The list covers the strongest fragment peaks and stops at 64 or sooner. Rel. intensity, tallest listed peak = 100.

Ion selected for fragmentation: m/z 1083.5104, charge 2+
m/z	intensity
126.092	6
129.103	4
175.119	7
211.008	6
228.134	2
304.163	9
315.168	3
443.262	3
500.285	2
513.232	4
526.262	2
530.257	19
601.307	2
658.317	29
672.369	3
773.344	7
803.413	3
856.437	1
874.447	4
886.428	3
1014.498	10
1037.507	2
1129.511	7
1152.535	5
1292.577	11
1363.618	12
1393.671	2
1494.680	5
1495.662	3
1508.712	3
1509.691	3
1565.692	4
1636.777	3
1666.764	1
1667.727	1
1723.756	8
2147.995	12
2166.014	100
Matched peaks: y1 +R = 175.119, y2 +E = 304.163, y4 +PE = 530.257, y6 +GA = 658.317, y7 +D = 773.344, y8 +I = 886.428, y9 +Q = 1014.498, y10 +D = 1129.511, y11 +Y = 1292.577, y12 +A = 1363.618, y14 +AM = 1565.692, y16 +GT = 1723.756, b3 +[Acetyl]-KSG = 315.168, b4 +K = 443.262, b5 +G = 500.285, b7 +TA = 672.369, b8 +M = 803.413, b9 +A = 874.447, b10 +Y = 1037.507, b11 +D = 1152.535, b13 +QI = 1393.671, b14 +D = 1508.712, b16 +GA = 1636.777, y4-NH3 = 513.232, b9-H2O = 856.437, precursor = 2166.014
Call: [Acetyl]-KSGKGTAMAYDQIDGAPEER
Probability: 0.45
Close rivals: KSGK[Acetyl]GTAMAYDQIDGAPEER, 0.35
The fragments leave the site open.
Neutral mass: 2165.006 Da

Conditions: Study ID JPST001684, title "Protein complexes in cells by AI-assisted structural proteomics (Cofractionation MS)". organism=Bacillus subtilis subsp. subtilis str. 168. Experimental condition: strain: 168. Digestion protease: trypsin. Instrument used: Q Exactive.